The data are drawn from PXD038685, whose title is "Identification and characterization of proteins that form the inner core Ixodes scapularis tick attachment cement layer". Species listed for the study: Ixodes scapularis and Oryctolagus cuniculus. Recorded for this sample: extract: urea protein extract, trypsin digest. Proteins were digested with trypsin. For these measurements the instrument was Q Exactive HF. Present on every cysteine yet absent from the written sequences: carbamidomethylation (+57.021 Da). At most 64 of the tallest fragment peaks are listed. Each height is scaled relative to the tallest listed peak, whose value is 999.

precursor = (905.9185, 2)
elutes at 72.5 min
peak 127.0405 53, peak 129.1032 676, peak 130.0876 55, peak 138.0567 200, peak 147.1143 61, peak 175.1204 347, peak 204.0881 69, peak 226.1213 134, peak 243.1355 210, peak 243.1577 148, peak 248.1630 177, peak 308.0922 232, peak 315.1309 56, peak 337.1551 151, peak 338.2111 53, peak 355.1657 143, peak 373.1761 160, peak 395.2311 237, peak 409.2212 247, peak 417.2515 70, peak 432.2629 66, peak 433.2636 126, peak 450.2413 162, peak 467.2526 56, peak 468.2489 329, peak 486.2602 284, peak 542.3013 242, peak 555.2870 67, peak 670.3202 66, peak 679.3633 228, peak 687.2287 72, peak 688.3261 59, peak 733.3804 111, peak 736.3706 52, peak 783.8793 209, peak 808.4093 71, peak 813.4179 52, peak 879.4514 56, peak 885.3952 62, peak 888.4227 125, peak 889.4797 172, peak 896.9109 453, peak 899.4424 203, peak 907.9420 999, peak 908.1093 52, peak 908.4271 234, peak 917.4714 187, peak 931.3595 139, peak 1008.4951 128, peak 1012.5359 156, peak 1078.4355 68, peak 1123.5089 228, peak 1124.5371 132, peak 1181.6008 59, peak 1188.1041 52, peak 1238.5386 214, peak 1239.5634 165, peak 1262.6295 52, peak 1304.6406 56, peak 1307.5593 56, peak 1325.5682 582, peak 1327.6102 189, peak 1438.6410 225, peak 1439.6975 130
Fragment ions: 129.1032 [y_1-H2O], 130.0876 [y_1-NH3], 147.1143 [y_1], 248.1630 [y_2], 355.1657 [b_3-H2O], 373.1761 [b_3], 395.2311 [y_3], 468.2489 [b_4-H2O], 486.2602 [b_4], 542.3013 [y_4], 555.2870 [b_5-H2O], 670.3202 [b_6-H2O], 679.3633 [y_5], 688.3261 [b_6], 783.8793 [y_13^2], 808.4093 [y_6], 879.4514 [y_7], 896.9109 [precursor-H2O^2], 1008.4951 [y_8], 1123.5089 [y_9], 1238.5386 [y_10], 1307.5593 [y_11-H2O], 1325.5682 [y_11], 1438.6410 [y_12]
Leading candidate: EDKLSDDEAEHFFTK (prob. 99%)
PTMs: none; Calculated mass: 1809.8057 Da; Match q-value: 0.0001; From protein: Hemelipoglycoprotein, putative (IscW_ISCW021709, B7Q406); Position in protein: 409-423; Organism: Ixodes scapularis; Precursor neutral mass: 1809.822 Da